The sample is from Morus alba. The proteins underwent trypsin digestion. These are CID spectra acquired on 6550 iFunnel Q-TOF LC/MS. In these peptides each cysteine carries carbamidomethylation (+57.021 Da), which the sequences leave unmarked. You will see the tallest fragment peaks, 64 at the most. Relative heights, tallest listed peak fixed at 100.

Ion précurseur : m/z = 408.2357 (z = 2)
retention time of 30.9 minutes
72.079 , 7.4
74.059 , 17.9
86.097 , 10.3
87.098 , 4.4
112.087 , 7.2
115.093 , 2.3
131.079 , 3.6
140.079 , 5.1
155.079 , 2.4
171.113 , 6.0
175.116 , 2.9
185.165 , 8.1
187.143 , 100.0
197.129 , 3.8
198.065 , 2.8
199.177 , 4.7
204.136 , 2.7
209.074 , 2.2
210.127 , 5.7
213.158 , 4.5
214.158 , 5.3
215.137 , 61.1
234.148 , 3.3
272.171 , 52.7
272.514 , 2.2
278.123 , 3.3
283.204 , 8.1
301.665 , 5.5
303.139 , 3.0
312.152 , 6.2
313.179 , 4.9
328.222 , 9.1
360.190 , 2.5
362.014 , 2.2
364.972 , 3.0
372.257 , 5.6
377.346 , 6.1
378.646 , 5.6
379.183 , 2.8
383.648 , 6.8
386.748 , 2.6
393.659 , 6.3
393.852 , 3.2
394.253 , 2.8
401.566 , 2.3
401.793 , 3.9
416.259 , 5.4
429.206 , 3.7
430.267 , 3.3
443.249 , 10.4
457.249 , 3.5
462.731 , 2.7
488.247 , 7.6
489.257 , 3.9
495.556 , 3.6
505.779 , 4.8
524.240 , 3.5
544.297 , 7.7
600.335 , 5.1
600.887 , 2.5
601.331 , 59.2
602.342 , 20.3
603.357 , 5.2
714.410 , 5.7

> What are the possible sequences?
TLLTDPR (prob. 0.90)

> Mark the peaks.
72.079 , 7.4 [unknown]
74.059 , 17.9 [a1]
86.097 , 10.3 [imm(L/I)]
87.098 , 4.4 [unknown]
112.087 , 7.2 [imm(R-NH3)]
115.093 , 2.3 [unknown]
131.079 , 3.6 [unknown]
140.079 , 5.1 [unknown]
155.079 , 2.4 [unknown]
171.113 , 6.0 [unknown]
175.116 , 2.9 [y1]
185.165 , 8.1 [unknown]
187.143 , 100.0 [a2]
197.129 , 3.8 [b2-H2O]
198.065 , 2.8 [unknown]
199.177 , 4.7 [unknown]
204.136 , 2.7 [unknown]
209.074 , 2.2 [unknown]
210.127 , 5.7 [unknown]
213.158 , 4.5 [unknown]
214.158 , 5.3 [unknown]
215.137 , 61.1 [b2]
234.148 , 3.3 [unknown]
272.171 , 52.7 [y2]
272.514 , 2.2 [unknown]
278.123 , 3.3 [unknown]
283.204 , 8.1 [unknown]
301.665 , 5.5 [unknown]
303.139 , 3.0 [unknown]
312.152 , 6.2 [unknown]
313.179 , 4.9 [unknown]
328.222 , 9.1 [b3]
360.190 , 2.5 [unknown]
362.014 , 2.2 [unknown]
364.972 , 3.0 [unknown]
372.257 , 5.6 [unknown]
377.346 , 6.1 [unknown]
378.646 , 5.6 [unknown]
379.183 , 2.8 [unknown]
383.648 , 6.8 [unknown]
386.748 , 2.6 [unknown]
393.659 , 6.3 [unknown]
393.852 , 3.2 [unknown]
394.253 , 2.8 [unknown]
401.566 , 2.3 [unknown]
401.793 , 3.9 [unknown]
416.259 , 5.4 [unknown]
429.206 , 3.7 [unknown]
430.267 , 3.3 [unknown]
443.249 , 10.4 [int. LLTD]
457.249 , 3.5 [unknown]
462.731 , 2.7 [unknown]
488.247 , 7.6 [y4]
489.257 , 3.9 [unknown]
495.556 , 3.6 [unknown]
505.779 , 4.8 [unknown]
524.240 , 3.5 [unknown]
544.297 , 7.7 [b5]
600.335 , 5.1 [unknown]
600.887 , 2.5 [unknown]
601.331 , 59.2 [y5]
602.342 , 20.3 [unknown]
603.357 , 5.2 [unknown]
714.410 , 5.7 [y6]

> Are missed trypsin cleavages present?
Zero missed sites.